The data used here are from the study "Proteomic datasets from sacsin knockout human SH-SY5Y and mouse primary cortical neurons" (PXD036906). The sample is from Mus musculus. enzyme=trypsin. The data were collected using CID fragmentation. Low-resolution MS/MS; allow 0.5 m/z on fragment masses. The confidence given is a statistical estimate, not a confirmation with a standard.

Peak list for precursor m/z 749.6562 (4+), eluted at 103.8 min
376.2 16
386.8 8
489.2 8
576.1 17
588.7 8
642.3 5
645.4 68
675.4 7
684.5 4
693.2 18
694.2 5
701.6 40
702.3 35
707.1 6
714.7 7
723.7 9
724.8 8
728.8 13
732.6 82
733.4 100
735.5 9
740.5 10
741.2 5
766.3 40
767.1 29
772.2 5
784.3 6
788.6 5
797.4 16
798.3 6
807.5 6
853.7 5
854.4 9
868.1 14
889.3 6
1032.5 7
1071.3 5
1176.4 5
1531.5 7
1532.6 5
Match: [TMT6plex]-AQDLDFEQLLEPPAPSQDPVSLK[TMT6plex]
Confidence: 99%
Other candidates: none
Formula: C129[13C]8H217N29[15N]2O43; Precursor mass error: +0.0 ppm; Intensity explained: 54%; Measured neutral mass: 2994.596 Da; Order not fixed by the main ion series: A1-Q8, P13-P19
Peak identities: y1+ at 376.2 | y2+ at 489.2 | y3+ at 576.1 | b8++ at 588.7 | b9++ at 645.4 | y4+ at 675.4 | y11++ at 684.5 | b10++ at 701.6 | y12-H2O++ at 723.7 | y12++ at 733.4 | b11++ at 766.3 | y13++ at 797.4 | y14++ at 853.7 | b8+ at 1176.4 | b11+ at 1531.5 | b11+ 13C at 1532.6